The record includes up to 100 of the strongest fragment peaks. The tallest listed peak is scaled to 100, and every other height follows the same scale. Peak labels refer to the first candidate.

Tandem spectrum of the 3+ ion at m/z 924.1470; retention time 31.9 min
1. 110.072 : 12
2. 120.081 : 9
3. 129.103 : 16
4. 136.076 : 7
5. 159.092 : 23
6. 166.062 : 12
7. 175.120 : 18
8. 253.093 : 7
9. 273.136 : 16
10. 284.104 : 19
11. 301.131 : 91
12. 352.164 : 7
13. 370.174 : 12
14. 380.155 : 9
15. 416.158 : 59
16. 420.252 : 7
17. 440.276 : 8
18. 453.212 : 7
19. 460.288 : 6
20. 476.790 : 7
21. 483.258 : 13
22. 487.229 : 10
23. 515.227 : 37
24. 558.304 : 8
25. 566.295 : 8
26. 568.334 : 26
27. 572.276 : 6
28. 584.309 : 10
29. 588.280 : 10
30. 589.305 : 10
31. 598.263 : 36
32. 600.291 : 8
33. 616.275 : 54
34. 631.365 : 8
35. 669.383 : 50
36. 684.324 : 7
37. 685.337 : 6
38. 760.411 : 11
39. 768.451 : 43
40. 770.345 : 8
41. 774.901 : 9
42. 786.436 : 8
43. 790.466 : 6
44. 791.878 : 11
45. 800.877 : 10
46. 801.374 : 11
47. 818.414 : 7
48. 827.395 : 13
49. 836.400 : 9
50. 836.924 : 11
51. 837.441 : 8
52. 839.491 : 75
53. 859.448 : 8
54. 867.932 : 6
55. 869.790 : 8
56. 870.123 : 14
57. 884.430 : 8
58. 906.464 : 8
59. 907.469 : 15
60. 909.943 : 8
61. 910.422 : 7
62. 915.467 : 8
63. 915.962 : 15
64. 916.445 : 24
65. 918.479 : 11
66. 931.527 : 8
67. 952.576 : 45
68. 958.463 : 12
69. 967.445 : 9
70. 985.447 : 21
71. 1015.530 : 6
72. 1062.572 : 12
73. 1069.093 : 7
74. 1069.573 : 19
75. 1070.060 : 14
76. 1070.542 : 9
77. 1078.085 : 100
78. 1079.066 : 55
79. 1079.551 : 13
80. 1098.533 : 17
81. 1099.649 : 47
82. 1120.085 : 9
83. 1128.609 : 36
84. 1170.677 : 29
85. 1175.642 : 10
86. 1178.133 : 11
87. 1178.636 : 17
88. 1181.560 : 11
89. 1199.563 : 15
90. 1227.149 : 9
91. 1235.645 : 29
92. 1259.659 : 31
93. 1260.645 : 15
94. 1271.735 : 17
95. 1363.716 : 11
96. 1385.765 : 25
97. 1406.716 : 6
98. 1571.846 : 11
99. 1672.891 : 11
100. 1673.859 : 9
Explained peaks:
| m/z | ion |
|---|---|
| 175.120 | y(1) +R |
| 440.276 | y(3) +HK |
| 568.334 | y(5) +GA |
| 669.383 | y(6) +T |
| 768.451 | y(7) +V |
| 839.491 | y(8) +A |
| 420.252 | y(8)++ |
| 952.576 | y(9) +L |
| 476.790 | y(9)++ |
| 1099.649 | y(10) +F |
| 1170.677 | y(11) +A |
| 1271.735 | y(12) +T |
| 1385.765 | y(13) +N |
| 1571.846 | y(14) +W |
| 786.436 | y(14)++ |
| 1672.891 | y(15) +T |
| 1078.085 | y(20)++ |
| 1128.609 | y(21)++ +T |
| 1178.133 | y(22)++ +V |
| 1235.645 | y(23)++ +D |
| 869.790 | y(24)+++ +H |
| 301.131 | b(2) +YH |
| 416.158 | b(3) +D |
| 515.227 | b(4) +V |
| 616.275 | b(5) +T |
| 770.345 | b(7) +PG |
| 985.447 | b(9) +SQ |
| 1098.533 | b(10) +I |
| 1199.563 | b(11) +T |
| 600.291 | b(11)++ |
| 800.877 | b(14)++ +WNT |
| 836.400 | b(15)++ +A |
| 909.943 | b(16)++ +F |
| 1069.093 | y(20)-H2O++ |
| 1069.573 | y(20)-NH3++ |
| 1120.085 | y(21)-NH3++ |
| 1227.149 | y(23)-NH3++ |
| 598.263 | b(5)-H2O |
| 967.445 | b(9)-H2O |
| 1181.560 | b(11)-H2O |
| 684.324 | b(12)-H2O++ |
| 791.878 | b(14)-H2O++ |
| 827.395 | b(15)-H2O++ |
| 273.136 | a(2) |
| 487.229 | a(4) |
| 588.280 | a(5) |
| 918.479 | precursor-NH3+++ |
| 253.093 | int(HD) |
| 352.164 | int(HDV) |
| 370.174 | int(PGSQ) |
| 453.212 | int(HDVT) |
| 483.258 | int(PGSQI) |
| 584.309 | int(PGSQIT) |
| 110.072 | imm(H) |
| 120.081 | imm(F) |
| 136.076 | imm(Y) |
| 159.092 | imm(W) |
| 801.374 | b(14)++ iso1 |
| 870.123 | y(24)+++ iso1 |
| 1178.636 | y(22)++ iso1 |
Matches: {"YHDVTPGSQITWNTAFLAVTGAHKR": "high, 99%"}
Modified residues: none | Elemental formula: C125H188N36O36 | Theoretical neutral mass: 2769.3987 Da | Error: +7.4 ppm | Matched intensity: 73% | Cleavages seen: 20 of 24 | Neutral mass: 2769.419 Da

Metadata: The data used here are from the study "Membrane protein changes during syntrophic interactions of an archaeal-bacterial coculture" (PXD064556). The study's record names Nitratidesulfovibrio vulgaris str. Hildenborough and Methanococcus maripaludis S2. The sample: material: whole cells; medium: CCMA medium, anaerobic, 37 °C; time: stationary phase. Protease used: trypsin. Instrument: Orbitrap Exploris 480; fragmentation: HCD.